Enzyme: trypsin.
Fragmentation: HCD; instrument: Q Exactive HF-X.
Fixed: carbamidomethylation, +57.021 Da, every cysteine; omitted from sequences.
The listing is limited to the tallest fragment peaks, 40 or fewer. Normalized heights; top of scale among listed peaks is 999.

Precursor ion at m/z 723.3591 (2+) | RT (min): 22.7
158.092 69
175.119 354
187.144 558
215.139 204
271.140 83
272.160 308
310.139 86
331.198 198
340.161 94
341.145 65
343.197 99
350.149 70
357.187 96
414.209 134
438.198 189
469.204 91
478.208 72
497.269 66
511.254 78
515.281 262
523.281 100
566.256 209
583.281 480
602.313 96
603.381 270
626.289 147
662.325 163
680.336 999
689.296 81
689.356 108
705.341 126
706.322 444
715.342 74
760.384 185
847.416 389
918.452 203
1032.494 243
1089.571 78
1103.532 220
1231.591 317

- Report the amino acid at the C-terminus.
  Lysine [K].

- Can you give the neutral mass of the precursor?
  Using (m/z − 1.00728) × 2, the mass is 1444.704 Da.

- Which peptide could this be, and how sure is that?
  TLGAANASASSPSPSK
Match probability: 0.90

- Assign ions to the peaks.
  331.198 y3
515.281 y5
602.313 y6
760.384 y8
847.416 y9
918.452 y10
1032.494 y11
1103.532 y12
1231.591 y14
215.139 b2
272.160 b3
343.197 b4
497.269 y5-H2O
511.254 b6-NH3
187.144 a2

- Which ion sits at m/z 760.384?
  Assignment for m/z 760.384: y8, i.e. the last 8 residues (ASSPSPSK), charge 1+.

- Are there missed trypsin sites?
  The peptide contains none.

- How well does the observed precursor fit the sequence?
  Taking 723.3652 as the calculated m/z, the error equals -8.4 ppm.

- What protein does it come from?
  Cyc8p (CYC8, A0A1I9Q750), residues 1414 to 1429 (other genes whose proteins hold it: 1).